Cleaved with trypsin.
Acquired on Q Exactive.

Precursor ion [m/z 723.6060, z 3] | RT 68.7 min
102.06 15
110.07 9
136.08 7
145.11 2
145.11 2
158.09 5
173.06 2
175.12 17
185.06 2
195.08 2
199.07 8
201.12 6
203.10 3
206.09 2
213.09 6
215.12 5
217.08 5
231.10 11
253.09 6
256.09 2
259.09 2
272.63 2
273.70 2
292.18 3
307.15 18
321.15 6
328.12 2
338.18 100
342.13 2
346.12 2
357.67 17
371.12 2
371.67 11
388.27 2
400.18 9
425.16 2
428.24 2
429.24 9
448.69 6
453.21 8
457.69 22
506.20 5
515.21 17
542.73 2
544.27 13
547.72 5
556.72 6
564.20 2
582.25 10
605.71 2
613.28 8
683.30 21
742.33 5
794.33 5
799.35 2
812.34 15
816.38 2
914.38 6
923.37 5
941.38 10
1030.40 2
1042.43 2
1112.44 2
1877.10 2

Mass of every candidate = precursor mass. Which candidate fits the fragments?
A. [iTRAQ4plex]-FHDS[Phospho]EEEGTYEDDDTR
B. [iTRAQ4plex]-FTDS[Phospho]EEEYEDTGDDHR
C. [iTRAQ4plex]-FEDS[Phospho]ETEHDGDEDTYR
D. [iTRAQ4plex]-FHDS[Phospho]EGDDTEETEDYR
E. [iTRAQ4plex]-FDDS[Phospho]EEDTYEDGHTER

D, which is [iTRAQ4plex]-FHDS[Phospho]EGDDTEETEDYR.

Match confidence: 99%
Fragment matches:
102.06,immonium E
110.07,immonium H
136.08,immonium Y
145.11,intact tag
158.09,y1-17
173.06,internal GD
175.12,y1
199.07,internal DT-18
203.10,internal TE-28
213.09,internal TE-18
215.12,b2^2
217.08,internal DT
231.10,internal TE
253.09,internal HD
259.09,internal EE
272.63,b3^2
292.18,b1
307.15,b4-98^2
321.15,y2-17
328.12,internal DTE-18
338.18,y2
346.12,internal DTE
371.67,b5-98^2
400.18,b6-98^2
429.24,b2
453.21,y3
457.69,b7-98^2
515.21,b8-98^2
544.27,b3
564.20,b8^2
582.25,y4
605.71,b9-18^2
613.28,b4-98
683.30,y5
742.33,b5-98
794.33,y6-18
799.35,b6-98
812.34,y6
914.38,b7-98
923.37,y7-18
941.38,y7
1042.43,y8